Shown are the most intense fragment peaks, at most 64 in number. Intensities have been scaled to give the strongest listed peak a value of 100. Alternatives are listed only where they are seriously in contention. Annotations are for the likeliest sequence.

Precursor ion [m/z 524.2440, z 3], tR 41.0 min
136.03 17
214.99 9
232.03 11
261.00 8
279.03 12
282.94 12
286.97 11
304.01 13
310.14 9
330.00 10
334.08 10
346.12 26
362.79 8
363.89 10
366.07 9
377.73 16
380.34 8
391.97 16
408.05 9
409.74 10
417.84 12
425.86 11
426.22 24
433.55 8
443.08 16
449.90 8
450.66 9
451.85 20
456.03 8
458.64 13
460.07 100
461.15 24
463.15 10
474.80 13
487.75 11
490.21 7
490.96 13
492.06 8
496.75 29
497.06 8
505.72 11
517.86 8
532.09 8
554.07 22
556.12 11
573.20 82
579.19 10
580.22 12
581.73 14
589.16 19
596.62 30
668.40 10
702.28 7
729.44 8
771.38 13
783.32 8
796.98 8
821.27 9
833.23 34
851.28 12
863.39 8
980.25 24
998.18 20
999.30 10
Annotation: 136.03 -> imm. Y, 214.99 -> y2-NH3, 232.03 -> y2, 346.12 -> y3, 426.22 -> b7²⁺ or b4-H2O, 443.08 -> y4-NH3, 460.07 -> y4, 461.15 -> y4 13C, 556.12 -> b9²⁺ or y5-NH3, 573.20 -> y5, 579.19 -> a5, 589.16 -> b5-H2O, 833.23 -> b7-H2O, 851.28 -> b7
Call: ESKVYEDM(ox)INNGR
Reliability: very high, 99%
Next best: none found
Mods: oxidation on M8
Molecular formula: C64H103N19O25S
Monoisotopic mass: 1569.7093 Da
Error: +0.5 ppm
Cleavages seen: 5 of 12
Measured neutral mass: 1569.710 Da

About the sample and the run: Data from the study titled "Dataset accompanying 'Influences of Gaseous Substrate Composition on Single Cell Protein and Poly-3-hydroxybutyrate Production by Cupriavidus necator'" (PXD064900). Derived from Cupriavidus necator H16. Recorded for this sample: strain: H16 (ATCC 17699); material: cell pellet; medium: defined minimal medium DSM 55 modified. Peptides were generated by digestion with trypsin. The instrument in this experiment was Orbitrap Fusion Lumos. Fragments were measured at unit resolution, so match them within 0.5 m/z.